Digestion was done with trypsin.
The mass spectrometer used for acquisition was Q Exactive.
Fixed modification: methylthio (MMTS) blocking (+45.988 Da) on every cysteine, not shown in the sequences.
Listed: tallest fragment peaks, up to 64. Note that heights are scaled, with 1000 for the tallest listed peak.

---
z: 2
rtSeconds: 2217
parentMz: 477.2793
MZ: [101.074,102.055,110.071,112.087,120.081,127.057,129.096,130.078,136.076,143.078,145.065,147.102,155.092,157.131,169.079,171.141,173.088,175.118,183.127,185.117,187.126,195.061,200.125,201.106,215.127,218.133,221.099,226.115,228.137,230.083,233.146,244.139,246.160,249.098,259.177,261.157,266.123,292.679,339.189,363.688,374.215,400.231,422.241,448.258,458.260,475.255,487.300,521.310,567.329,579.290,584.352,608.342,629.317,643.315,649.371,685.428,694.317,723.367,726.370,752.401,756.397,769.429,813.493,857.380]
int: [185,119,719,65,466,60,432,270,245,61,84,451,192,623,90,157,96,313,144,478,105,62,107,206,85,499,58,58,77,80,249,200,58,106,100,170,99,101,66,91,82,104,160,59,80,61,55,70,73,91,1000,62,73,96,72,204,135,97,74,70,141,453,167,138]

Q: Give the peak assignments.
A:
y1: 175.12
y2: 246.16
y3: 374.22
y4: 487.30
y5: 584.35
y5^2: 292.68
y7: 769.43
y5-17: 567.33
y7-17: 752.40
a2: 157.13
imm R-17: 112.09

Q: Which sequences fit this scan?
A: ALGQPIQAR (very high)
Likely co-fragmented peptide: DNDSVGFAK/2 at m/z 476.72, with y4 422.24, y5 521.31, y6 608.34, y7 723.37